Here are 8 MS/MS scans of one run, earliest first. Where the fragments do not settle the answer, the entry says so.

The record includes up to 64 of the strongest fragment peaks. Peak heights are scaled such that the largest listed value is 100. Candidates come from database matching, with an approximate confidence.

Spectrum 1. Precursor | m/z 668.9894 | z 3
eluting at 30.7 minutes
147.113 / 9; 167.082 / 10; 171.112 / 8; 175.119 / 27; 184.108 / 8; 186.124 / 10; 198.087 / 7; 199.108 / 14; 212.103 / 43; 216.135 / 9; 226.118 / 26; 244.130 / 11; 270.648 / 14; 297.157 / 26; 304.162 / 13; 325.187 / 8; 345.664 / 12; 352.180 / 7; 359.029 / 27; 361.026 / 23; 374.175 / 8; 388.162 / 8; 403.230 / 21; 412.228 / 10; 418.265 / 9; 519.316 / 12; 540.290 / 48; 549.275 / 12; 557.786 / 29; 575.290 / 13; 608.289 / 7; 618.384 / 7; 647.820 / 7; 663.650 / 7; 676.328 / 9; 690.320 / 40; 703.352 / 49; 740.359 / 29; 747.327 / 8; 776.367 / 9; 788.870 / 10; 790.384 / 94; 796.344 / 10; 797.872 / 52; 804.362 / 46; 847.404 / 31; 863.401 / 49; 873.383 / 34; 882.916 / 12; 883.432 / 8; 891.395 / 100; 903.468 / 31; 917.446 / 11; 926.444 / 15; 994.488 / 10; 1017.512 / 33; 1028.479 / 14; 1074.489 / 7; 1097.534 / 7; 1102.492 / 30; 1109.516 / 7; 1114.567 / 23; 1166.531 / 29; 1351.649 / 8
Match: [Carbamidomethyl]-RPTYDGGSPNLSYHVER, 0.65
Ion assignments: 891.395 -> b(8), 790.384 -> y(6), 863.401 -> a(8), 703.352 -> y(5), 540.290 -> y(4), 804.362 -> b(7), 212.103 -> int(PN), 690.320 -> b(5), 873.383 -> b(8)-H2O, 1017.512 -> y(8), 903.468 -> y(7), 1102.492 -> b(10), 557.786 -> y(9)^2, 175.119 -> y(1), 1114.567 -> y(9), 403.230 -> y(3), 270.648 -> y(4)^2, 199.108 -> int(PT), 575.290 -> b(4), 304.162 -> y(2), 345.664 -> b(5)^2, 549.275 -> y(9)-NH3^2, 412.228 -> b(3), 776.367 -> a(7), 184.108 -> int(PN-CO), 325.187 -> int(PNL), 171.112 -> int(PT-CO), 388.162 -> int(SYH), 374.175 -> b(6)^2, 1074.489 -> a(10), 1097.534 -> y(9)-NH3, 352.180 -> y(5)^2, 608.289 -> b(11)^2

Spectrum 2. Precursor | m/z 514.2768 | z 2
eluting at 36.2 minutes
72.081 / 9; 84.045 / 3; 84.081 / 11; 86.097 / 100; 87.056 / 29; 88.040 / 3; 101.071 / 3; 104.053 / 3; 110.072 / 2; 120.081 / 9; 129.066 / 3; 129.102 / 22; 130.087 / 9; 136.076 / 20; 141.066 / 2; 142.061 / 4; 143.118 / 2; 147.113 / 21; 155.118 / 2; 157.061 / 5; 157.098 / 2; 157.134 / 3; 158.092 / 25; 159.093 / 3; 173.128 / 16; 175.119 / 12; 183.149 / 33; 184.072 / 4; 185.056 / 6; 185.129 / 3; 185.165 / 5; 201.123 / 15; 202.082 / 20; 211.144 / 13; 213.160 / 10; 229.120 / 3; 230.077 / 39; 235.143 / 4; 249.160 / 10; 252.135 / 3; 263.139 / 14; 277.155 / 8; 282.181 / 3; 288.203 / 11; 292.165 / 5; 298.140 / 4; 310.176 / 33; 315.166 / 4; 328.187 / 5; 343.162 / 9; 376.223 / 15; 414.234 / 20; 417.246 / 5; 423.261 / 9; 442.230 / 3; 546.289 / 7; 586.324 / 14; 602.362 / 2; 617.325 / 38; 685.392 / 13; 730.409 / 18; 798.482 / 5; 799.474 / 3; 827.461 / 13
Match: [Carbamidomethyl]-GDIVYIYK, 0.70
Ion assignments: 86.097 -> immonium L/I, 230.077 -> b(2), 310.176 -> y(2), 87.056 -> a(1), 129.102 -> y(1)-H2O, 147.113 -> y(1), 202.082 -> a(2), 414.234 -> a(4), 136.076 -> immonium Y, 376.223 -> int(IVY), 201.123 -> int(DI-CO), 586.324 -> y(4), 263.139 -> int(VY), 685.392 -> y(5), 84.081 -> immonium K-NH3, 249.160 -> int(YI-CO), 213.160 -> int(IV), 343.162 -> b(3), 130.087 -> y(1)-NH3, 423.261 -> y(3), 72.081 -> immonium V, 277.155 -> int(YI), 292.165 -> y(2)-H2O, 185.165 -> int(IV-CO), 328.187 -> int(DIV), 798.482 -> y(6), 315.166 -> a(3), 235.143 -> int(VY-CO), 88.040 -> immonium D, 229.120 -> int(DI), 442.230 -> b(4)

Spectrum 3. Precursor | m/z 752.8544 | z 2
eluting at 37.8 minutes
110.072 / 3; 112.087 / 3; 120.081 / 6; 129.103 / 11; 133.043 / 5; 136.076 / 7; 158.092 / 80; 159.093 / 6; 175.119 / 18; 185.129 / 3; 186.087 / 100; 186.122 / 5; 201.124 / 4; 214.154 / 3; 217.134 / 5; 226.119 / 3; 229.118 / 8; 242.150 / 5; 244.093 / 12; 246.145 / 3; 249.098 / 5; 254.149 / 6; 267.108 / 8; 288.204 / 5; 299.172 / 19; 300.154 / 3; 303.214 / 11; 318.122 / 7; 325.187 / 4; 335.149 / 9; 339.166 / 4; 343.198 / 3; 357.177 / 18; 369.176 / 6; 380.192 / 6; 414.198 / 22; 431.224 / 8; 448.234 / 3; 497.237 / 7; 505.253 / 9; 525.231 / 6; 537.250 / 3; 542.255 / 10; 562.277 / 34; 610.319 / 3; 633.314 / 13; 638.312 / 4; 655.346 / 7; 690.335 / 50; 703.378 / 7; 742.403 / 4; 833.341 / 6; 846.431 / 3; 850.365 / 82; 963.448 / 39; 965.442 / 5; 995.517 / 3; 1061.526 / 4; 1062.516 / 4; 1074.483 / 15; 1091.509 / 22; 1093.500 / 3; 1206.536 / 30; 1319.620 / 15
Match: [Carbamidomethyl]-GALDQLC[Carbamidomethyl]GAGGLC[Carbamidomethyl]R, 0.70
Ion assignments: 186.087 -> b(2), 850.365 -> y(8), 158.092 -> a(2), 690.335 -> y(7), 963.448 -> y(9), 562.277 -> y(5), 1206.536 -> y(11), 414.198 -> b(4), 1091.509 -> y(10), 299.172 -> b(3), 175.119 -> y(1), 357.177 -> int(LDQ), 1074.483 -> y(10)-NH3, 1319.620 -> y(12), 633.314 -> y(6), 244.093 -> int(DQ), 542.255 -> b(5), 505.253 -> y(4), 335.149 -> y(2), 229.118 -> int(LD), 655.346 -> b(6), 318.122 -> y(2)-NH3, 833.341 -> y(8)-NH3, 525.231 -> b(5)-NH3, 242.150 -> int(QL), 133.043 -> immonium C(cam), 201.124 -> int(LD-CO), 638.312 -> b(6)-NH3, 185.129 -> int(AL), 448.234 -> y(3), 214.154 -> int(QL-CO), 112.087 -> immonium R-NH3, 300.154 -> int(ALD)

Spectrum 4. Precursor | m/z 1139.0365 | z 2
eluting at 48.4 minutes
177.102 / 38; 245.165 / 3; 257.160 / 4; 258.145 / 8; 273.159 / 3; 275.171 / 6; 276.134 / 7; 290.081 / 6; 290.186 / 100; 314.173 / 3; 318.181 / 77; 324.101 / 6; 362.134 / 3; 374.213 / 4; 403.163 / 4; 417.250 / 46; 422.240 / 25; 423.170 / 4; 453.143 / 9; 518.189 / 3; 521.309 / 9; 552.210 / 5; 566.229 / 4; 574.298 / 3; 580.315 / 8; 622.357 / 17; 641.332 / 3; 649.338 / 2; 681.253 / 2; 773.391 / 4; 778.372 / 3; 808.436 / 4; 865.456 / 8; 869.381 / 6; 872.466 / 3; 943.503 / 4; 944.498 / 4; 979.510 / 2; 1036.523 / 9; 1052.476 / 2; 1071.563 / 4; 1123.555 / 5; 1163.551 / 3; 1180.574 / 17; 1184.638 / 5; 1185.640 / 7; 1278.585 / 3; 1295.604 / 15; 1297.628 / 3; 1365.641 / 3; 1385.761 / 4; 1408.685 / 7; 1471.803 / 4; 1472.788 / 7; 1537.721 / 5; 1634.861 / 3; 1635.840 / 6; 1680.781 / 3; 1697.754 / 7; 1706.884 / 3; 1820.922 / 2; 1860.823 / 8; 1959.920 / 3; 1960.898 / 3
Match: [Carbamidomethyl]-FLVYC[Carbamidomethyl]EIDGSGNGWTVFQK, 0.75
Ion assignments: 290.186 -> a(2), 318.181 -> b(2), 417.250 -> b(3), 177.102 -> a(1), 422.240 -> y(3), 1180.574 -> y(11), 622.357 -> y(5), 1295.604 -> y(12), 521.309 -> y(4), 453.143 -> int(YC[Carbamidomethyl]E), 1036.523 -> y(9), 865.456 -> y(7), 580.315 -> b(4), 1860.823 -> y(16), 258.145 -> y(2)-NH3, 1697.754 -> y(15), 1408.685 -> y(13), 276.134 -> int(FQ), 869.381 -> b(6), 290.081 -> int(C[Carbamidomethyl]E), 324.101 -> int(YC[Carbamidomethyl]), 275.171 -> y(2), 1123.555 -> y(10), 1537.721 -> y(14), 552.210 -> int(VYC[Carbamidomethyl]E), 403.163 -> int(C[Carbamidomethyl]EI), 257.160 -> y(2)-H2O, 566.229 -> int(YC[Carbamidomethyl]EI), 808.436 -> y(6), 423.170 -> int(VYC[Carbamidomethyl]), 1278.585 -> y(12)-NH3, 518.189 -> int(C[Carbamidomethyl]EID), 1163.551 -> y(11)-NH3

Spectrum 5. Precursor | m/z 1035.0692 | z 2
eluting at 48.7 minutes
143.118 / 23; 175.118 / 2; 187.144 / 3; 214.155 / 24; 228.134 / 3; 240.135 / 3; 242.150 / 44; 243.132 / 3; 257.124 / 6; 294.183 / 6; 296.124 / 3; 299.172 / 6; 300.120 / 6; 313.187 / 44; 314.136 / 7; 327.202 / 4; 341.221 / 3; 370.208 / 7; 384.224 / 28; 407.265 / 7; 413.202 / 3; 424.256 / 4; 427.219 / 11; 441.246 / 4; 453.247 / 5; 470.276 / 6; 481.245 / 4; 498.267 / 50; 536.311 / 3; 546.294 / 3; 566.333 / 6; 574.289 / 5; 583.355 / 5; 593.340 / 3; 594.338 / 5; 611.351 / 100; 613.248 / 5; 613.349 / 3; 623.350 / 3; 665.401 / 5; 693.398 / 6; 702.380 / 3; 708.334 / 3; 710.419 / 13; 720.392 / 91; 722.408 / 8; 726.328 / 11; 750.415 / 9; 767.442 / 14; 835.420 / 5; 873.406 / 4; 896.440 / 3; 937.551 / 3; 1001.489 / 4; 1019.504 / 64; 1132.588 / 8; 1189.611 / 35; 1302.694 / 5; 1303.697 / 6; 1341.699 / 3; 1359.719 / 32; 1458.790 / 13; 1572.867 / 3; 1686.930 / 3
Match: [Carbamidomethyl]-IAAANLVGIGLPSDPSELFK, 0.75
Ion assignments: 611.351 -> b(6), 720.392 -> y(6), 1019.504 -> y(9), 498.267 -> b(5), 313.187 -> b(3), 242.150 -> b(2), 1189.611 -> y(11), 1359.719 -> y(13), 384.224 -> b(4), 214.155 -> a(2), 143.118 -> a(1), 767.442 -> b(8), 710.419 -> b(7), 1458.790 -> y(14), 427.219 -> int(PSEL), 750.415 -> b(8)-NH3, 1132.588 -> y(10), 314.136 -> int(PSE), 370.208 -> int(AANL), 407.265 -> y(3), 300.120 -> int(PSD), 257.124 -> int(AAN), 294.183 -> y(2), 299.172 -> int(ANL), 1303.697 -> y(12) M+1, 470.276 -> a(5), 693.398 -> b(7)-NH3, 574.289 -> int(PSELF), 1302.694 -> y(12), 835.420 -> y(7), 613.248 -> int(PSDPSE), 583.355 -> a(6), 481.245 -> b(5)-NH3, 327.202 -> int(NLV), 1001.489 -> y(9)-H2O, 228.134 -> int(NL), 593.340 -> b(6)-H2O, 536.311 -> y(4), 243.132 -> int(EL), 937.551 -> b(10), 702.380 -> y(6)-H2O, 1341.699 -> y(13)-H2O, 413.202 -> int(LPSD), 296.124 -> int(PSE-H2O), 341.221 -> int(GIGL)

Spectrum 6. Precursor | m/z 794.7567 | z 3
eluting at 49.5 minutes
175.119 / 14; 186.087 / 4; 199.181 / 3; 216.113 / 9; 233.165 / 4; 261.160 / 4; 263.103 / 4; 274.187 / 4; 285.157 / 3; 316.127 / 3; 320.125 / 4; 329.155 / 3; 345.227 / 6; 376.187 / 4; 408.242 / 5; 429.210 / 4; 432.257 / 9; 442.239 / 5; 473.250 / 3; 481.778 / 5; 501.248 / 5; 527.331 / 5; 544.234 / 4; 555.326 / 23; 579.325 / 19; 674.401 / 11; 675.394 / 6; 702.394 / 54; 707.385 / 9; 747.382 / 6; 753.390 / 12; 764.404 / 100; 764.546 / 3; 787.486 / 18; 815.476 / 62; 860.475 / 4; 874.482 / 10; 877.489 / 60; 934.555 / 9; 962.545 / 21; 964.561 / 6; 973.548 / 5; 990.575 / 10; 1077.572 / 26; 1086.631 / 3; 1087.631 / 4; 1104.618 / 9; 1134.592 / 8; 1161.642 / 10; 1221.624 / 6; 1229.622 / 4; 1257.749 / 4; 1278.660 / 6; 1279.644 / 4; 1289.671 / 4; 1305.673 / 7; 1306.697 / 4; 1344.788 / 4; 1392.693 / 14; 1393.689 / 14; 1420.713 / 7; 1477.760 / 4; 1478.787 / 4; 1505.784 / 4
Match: [Carbamidomethyl]-RDILFLFDGSGNLLGQFSAVR, 0.60 or RD[Carbamidomethyl]ILFLFDGSGNLLGQFSAVR, 0.05
Same sequence; the site is what is uncertain.
Ion assignments, assuming the first: 764.404 -> y(7), 815.476 -> b(6), 877.489 -> y(8), 702.394 -> b(5), 1077.572 -> b(8), 555.326 -> b(4), 962.545 -> b(7), 579.325 -> y(5), 787.486 -> a(6), 1392.693 -> b(12), 1393.689 -> b(12) M+1, 175.119 -> y(1), 753.390 -> b(13)^2, 674.401 -> a(5), 1161.642 -> y(11), 990.575 -> y(9), 432.257 -> y(4), 707.385 -> y(6), 934.555 -> a(7), 1104.618 -> y(10), 1134.592 -> b(9), 1420.713 -> y(14), 1278.660 -> b(11), 345.227 -> y(3), 747.382 -> y(7)-NH3, 1221.624 -> b(10), 408.242 -> b(6)^2, 973.548 -> y(9)-NH3, 442.239 -> b(3), 481.778 -> b(7)^2, 527.331 -> a(4), 320.125 -> int(FDG), 263.103 -> int(FD), 186.087 -> int(GQ), 274.187 -> y(2), 376.187 -> int(LFD), 261.160 -> int(LF), 1505.784 -> b(13), 233.165 -> int(LF-CO), 285.157 -> int(GNL), 316.127 -> int(GSGN), 329.155 -> b(2)

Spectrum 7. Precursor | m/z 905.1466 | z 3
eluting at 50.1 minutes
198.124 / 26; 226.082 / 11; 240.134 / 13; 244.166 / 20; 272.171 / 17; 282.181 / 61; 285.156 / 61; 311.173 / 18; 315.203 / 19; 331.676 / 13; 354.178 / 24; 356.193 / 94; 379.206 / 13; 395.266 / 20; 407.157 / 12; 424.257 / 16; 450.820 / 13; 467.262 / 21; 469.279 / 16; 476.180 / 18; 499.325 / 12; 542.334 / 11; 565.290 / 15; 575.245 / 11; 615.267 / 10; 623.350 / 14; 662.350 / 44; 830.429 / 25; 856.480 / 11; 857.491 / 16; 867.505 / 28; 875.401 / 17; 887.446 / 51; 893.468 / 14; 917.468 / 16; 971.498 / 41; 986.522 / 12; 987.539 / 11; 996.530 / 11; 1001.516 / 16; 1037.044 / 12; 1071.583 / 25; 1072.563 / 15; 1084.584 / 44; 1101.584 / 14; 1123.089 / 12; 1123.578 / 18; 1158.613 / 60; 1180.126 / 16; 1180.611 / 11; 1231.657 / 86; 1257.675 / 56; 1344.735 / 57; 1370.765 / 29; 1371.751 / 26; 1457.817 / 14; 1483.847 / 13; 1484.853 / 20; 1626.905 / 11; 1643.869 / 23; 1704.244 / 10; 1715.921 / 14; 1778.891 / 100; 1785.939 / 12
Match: [Carbamidomethyl]-INALTAASEAAC[Carbamidomethyl]LIVSVDETIKNPR, 0.70
Ion assignments: 356.193 -> b(3), 285.156 -> b(2), 1158.613 -> y(10), 1257.675 -> y(11), 1370.765 -> y(12), 1071.583 -> y(9), 1643.869 -> y(14), 1484.853 -> y(13) M+1, 272.171 -> y(2), 469.279 -> b(4), 857.491 -> y(7), 1001.516 -> y(18)^2, 1072.563 -> y(20)^2, 623.350 -> b(6)-H2O, 893.468 -> y(16)^2, 1483.847 -> y(13), 1037.044 -> y(19)^2, 1785.939 -> y(16), 1123.089 -> y(21)^2

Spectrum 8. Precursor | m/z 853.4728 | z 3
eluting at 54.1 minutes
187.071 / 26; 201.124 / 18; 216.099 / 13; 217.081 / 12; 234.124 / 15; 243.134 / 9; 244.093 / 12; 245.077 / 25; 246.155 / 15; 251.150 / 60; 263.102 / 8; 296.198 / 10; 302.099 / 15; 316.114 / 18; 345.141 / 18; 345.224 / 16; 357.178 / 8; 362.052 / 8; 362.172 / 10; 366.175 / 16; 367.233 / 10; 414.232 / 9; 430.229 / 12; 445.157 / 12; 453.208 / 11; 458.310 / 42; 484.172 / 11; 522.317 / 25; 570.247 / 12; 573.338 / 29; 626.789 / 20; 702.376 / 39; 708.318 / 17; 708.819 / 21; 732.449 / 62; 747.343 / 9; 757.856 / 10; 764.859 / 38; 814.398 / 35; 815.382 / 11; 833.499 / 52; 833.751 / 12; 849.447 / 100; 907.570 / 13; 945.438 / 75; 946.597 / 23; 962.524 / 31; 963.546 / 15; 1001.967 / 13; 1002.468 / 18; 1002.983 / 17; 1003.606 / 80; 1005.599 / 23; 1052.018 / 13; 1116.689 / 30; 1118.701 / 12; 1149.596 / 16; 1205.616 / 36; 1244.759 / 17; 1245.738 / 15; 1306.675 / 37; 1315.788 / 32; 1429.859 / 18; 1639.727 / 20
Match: GEDEAELALSLLAQLGITPLPLHR isolated at M+2, 0.85
Theoretical neutral mass: 2555.3959 Da
Ion assignments: 1003.606 -> y(9), 732.449 -> y(6), 833.499 -> y(7), 1315.788 -> y(12), 1116.689 -> y(10), 187.071 -> b(2), 522.317 -> y(4), 946.597 -> y(8), 316.114 -> int(DEA), 1244.759 -> y(11), 302.099 -> b(3), 445.157 -> int(EDEA), 484.172 -> b(5)-H2O

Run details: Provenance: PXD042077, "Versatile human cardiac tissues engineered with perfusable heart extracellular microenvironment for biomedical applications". The sample material stems from Sus scrofa domesticus. Conditions of this sample: material: decellularized heart extracellular matrix hydrogel. Digestion: trypsin. Recorded with HCD fragmentation (instrument: Q Exactive HF).